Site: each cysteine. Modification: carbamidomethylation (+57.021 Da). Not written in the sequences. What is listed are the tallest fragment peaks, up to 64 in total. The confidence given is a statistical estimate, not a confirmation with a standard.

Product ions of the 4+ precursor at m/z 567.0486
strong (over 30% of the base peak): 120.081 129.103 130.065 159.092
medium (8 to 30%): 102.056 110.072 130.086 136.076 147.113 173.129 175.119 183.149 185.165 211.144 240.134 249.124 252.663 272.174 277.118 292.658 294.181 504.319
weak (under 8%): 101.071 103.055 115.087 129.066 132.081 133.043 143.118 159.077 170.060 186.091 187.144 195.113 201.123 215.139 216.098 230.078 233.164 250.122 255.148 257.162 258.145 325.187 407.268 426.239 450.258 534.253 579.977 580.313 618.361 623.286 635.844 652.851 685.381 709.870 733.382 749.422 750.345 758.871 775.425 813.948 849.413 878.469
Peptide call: FEKEKLKSQWNNDNPLFK
P(correct): 99%
Calculated mass: 2264.1590 Da
Precursor error: +2.8 ppm
Matched intensity: 64%
Protein: Integrin beta-2 (ITGB2, P05107)
Measured neutral mass: 2264.165 Da
Residues whose order the peaks leave open: F1-E2, K3-E4, K5-L6, K7-W10
Ion assignments: y1 = 147.113; y2 = 294.181; y3 = 407.268; y4 = 504.319; y4 2+ = 252.663; y5 = 618.361; y6 = 733.382; b2 = 277.118; b4 = 534.253; b6 = 775.425; b10 2+ = 652.851; b11 2+ = 709.870; y1-H2O = 129.103; y1-NH3 = 130.086; a2 = 249.124; internal PL-CO = 183.149; internal PL = 211.144; internal SQ = 216.098; internal ND = 230.078; internal EK-H2O = 240.134; internal EK = 258.145; internal NPL = 325.187; immonium Q = 101.071; immonium E = 102.056; immonium F = 120.081; immonium W = 159.092

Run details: Source organism: Homo sapiens. Recorded for this sample: material: peripheral blood mononuclear cells; treatment: inflammatory stimulation; extract: cytoplasmic protein fraction; method: Q Exactive, shotgun LC-MS/MS. Proteins were digested with trypsin. The method of fragmentation was HCD.